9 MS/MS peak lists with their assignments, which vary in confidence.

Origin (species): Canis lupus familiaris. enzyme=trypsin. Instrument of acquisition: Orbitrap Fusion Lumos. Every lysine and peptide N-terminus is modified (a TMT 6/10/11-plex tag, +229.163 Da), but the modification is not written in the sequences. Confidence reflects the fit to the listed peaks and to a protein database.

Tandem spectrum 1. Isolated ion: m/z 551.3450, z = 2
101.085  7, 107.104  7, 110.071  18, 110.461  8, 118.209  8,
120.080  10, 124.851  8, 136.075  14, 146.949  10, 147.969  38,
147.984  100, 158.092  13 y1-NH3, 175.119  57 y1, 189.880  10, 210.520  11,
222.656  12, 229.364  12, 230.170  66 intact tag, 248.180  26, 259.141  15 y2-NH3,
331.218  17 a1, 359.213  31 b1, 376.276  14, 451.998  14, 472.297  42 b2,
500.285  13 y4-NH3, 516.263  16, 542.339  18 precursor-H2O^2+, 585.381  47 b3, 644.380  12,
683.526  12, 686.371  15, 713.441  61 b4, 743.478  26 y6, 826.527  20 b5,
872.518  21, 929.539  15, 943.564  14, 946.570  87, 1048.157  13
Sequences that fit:
  EILQITR [0.98]
Calculated monoisotopic mass: 1100.6756 Da | Share of listed intensity explained: 45% | Bond coverage: 6 of 6

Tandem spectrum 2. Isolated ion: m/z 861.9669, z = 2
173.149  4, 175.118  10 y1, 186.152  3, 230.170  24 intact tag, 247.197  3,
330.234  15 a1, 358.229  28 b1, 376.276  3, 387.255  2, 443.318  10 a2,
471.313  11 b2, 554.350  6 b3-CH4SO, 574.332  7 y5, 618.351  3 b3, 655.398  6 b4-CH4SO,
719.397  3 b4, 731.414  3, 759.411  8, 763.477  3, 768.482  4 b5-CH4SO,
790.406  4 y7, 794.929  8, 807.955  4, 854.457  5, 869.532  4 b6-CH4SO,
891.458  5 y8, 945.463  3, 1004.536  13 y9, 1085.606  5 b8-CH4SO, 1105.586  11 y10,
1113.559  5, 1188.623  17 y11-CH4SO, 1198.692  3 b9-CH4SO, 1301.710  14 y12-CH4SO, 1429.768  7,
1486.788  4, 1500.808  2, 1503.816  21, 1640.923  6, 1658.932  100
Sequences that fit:
  QLM[Oxidation]TLTSELSQAR [0.99]
Calculated monoisotopic mass: 1721.9185 Da | Share of listed intensity explained: 51% | Bond coverage: 8 of 12

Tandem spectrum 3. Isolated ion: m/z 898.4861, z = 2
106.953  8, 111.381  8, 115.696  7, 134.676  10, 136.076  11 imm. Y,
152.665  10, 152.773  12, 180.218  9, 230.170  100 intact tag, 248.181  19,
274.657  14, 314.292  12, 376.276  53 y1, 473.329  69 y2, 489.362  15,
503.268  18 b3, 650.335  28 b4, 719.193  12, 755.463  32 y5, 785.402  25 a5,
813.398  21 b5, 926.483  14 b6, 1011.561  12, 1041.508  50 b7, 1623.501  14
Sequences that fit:
  EGSFYLDPANPK [0.99]
Calculated monoisotopic mass: 1794.9558 Da | Share of listed intensity explained: 73% | Bond coverage: 7 of 11

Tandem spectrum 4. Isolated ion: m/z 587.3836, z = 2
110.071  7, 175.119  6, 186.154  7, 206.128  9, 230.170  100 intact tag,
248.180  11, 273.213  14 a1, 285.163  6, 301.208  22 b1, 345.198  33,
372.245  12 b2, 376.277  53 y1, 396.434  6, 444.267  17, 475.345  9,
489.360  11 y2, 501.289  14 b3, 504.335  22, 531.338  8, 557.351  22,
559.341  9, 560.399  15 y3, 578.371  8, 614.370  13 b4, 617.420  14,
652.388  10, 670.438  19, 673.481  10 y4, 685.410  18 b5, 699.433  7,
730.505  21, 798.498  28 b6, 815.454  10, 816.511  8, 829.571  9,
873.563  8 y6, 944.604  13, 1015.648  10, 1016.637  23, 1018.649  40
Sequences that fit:
  AAELALK [0.65]
  AAELAIK [0.30]
The sequence fits with Ile and with Leu.

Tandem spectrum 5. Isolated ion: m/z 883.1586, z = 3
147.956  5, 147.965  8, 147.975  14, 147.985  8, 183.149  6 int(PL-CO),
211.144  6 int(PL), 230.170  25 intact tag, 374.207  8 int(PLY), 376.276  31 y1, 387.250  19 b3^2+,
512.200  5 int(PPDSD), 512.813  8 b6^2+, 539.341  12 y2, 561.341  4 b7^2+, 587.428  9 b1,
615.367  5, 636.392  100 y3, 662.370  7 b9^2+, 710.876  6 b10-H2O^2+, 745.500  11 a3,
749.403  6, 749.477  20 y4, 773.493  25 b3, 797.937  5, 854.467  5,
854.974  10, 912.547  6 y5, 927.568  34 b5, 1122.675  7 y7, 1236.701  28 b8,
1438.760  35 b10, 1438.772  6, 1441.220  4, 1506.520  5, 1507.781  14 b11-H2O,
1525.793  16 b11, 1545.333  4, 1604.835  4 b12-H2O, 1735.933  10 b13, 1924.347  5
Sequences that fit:
  KGEPGPPDSDSPLYLPYK [0.99]
Calculated monoisotopic mass: 2646.4514 Da | Share of listed intensity explained: 84% | Bond coverage: 14 of 17

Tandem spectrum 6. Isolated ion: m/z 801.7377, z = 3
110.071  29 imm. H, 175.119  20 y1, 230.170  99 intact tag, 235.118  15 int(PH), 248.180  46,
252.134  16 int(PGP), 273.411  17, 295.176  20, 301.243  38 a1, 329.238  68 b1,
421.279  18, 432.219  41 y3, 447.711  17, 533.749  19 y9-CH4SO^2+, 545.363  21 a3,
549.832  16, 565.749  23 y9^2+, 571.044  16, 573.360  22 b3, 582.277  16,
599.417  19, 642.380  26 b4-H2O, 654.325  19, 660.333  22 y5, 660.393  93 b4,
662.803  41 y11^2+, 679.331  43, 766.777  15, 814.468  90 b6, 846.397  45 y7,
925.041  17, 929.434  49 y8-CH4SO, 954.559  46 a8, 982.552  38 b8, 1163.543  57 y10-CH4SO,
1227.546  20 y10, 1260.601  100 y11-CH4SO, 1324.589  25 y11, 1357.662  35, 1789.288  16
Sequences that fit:
  VPFSPGPAPPPHM[Oxidation]GELDQER [0.99]
Calculated monoisotopic mass: 2402.1892 Da | Share of listed intensity explained: 76% | Bond coverage: 12 of 19

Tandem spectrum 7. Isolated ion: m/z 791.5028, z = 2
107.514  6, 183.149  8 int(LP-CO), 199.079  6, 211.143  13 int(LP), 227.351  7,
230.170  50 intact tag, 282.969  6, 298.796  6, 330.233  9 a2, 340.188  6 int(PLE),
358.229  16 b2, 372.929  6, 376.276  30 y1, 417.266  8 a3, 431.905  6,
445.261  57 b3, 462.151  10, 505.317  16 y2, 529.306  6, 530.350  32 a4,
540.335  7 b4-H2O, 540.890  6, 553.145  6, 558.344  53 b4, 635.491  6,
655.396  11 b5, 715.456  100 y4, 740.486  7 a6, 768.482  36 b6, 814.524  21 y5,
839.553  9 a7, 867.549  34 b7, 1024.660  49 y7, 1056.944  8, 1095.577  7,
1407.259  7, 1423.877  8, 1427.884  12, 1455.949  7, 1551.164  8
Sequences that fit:
  GASLPIVPLEK [0.99]
Calculated monoisotopic mass: 1580.9907 Da | Share of listed intensity explained: 81% | Bond coverage: 8 of 10

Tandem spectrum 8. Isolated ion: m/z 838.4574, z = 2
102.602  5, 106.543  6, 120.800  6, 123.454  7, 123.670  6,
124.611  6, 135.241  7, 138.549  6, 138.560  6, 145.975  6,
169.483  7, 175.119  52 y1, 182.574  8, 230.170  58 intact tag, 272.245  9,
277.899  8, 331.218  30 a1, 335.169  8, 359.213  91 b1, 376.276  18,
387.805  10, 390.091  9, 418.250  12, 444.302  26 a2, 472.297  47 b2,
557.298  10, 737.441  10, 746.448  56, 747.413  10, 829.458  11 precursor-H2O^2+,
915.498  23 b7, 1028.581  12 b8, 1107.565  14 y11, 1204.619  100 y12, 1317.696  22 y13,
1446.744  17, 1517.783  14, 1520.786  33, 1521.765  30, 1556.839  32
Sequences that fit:
  ELPTSSAISSALDR [0.90]
Calculated monoisotopic mass: 1674.8991 Da | Share of listed intensity explained: 57% | Bond coverage: 6 of 13

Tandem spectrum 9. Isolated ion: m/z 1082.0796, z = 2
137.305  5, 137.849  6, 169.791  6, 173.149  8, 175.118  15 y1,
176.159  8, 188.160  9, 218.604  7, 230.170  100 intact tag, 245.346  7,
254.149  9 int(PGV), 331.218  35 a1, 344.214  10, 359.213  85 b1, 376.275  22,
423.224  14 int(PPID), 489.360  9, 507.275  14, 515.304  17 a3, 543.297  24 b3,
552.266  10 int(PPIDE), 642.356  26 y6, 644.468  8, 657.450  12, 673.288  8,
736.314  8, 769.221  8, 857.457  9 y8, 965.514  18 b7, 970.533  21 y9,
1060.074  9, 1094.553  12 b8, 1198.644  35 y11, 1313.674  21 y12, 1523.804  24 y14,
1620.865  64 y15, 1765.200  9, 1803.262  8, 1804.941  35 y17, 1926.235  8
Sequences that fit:
  EPSPPIDEVINTPGVVDR [0.99]
Calculated monoisotopic mass: 2162.1422 Da | Share of listed intensity explained: 75% | Bond coverage: 10 of 17